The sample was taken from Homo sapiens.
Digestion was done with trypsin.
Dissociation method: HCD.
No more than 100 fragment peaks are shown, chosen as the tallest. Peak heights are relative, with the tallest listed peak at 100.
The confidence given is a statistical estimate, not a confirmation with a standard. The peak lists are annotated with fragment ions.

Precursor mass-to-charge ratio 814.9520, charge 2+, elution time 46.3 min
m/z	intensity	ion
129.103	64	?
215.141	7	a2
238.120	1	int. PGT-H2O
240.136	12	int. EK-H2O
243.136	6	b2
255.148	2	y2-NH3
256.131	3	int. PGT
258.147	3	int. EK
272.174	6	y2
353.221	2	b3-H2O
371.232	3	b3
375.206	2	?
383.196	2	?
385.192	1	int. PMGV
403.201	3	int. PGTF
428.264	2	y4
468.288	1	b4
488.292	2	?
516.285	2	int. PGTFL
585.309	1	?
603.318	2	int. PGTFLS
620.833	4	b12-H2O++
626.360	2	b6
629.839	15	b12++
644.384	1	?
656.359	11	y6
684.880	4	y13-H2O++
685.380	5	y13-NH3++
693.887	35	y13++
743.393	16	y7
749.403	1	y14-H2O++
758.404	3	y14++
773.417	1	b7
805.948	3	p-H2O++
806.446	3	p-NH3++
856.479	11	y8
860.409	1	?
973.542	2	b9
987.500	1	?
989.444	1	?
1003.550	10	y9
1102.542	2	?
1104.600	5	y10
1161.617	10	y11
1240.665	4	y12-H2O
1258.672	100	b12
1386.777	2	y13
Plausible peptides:
1) LEKPGTFLSPMGVPR - 0.99
Mods: none
Theoretical neutral mass: 1627.8756 Da
Bond coverage: 12 of 14
Source protein: Kelch-like protein 33 (KLHL33, A6NCF5)
Neutral mass: 1627.889 Da